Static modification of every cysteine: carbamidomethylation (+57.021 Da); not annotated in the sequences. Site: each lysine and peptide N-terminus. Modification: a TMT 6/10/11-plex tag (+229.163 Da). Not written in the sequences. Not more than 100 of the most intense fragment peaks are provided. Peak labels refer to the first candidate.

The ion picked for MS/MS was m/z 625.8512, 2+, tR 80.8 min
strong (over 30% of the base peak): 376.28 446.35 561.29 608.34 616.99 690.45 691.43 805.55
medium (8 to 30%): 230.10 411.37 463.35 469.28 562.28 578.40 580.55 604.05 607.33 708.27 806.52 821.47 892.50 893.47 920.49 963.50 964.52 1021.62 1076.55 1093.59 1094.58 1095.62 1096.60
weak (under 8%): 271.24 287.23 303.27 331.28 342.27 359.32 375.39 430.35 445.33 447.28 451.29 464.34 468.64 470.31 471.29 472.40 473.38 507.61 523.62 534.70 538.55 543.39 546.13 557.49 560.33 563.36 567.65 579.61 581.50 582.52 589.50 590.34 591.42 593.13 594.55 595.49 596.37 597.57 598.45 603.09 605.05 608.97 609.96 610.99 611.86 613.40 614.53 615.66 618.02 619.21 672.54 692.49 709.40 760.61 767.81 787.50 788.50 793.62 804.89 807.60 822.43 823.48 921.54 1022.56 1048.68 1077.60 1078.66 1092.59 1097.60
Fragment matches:
* 359.32 = y3 +ALR
* 430.35 = y4 +A
* 690.45 = y6 +FL
* 805.55 = y7 +D
* 920.49 = y8 +D
* 331.28 = b1 +T
* 446.35 = b2 +D
* 561.29 = b3 +D
* 708.27 = b4 +F
* 821.47 = b5 +L
* 892.50 = b6 +A
* 963.50 = b7 +A
* 1076.55 = b8 +L
* 271.24 = y2-NH3
* 342.27 = y3-NH3
* 787.50 = y7-H2O
* 303.27 = a1
* 616.99 = parent-H2O++
* 447.28 = b2 isotope
* 562.28 = b3 isotope
* 691.43 = y6 isotope
* 709.40 = b4 isotope
* 806.52 = y7 isotope
* 822.43 = b5 isotope
* 893.47 = b6 isotope
* 921.54 = y8 isotope
* 964.52 = b7 isotope
* 1077.60 = b8 isotope
First choice: TDDFLAALR
Conf.: confident
Modified residues: only the fixed ones | Calculated mass: 1249.6869 Da | Error: +0.7 ppm | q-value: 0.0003 | Neutral mass: 1249.688 Da

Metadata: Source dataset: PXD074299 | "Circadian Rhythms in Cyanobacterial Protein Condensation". The biological source of the sample is Synechococcus elongatus PCC 7942 = FACHB-805. Cleaved with trypsin. Instrument: Orbitrap Fusion Lumos; fragmentation: CID. Low-resolution MS/MS; allow 0.5 m/z on fragment masses.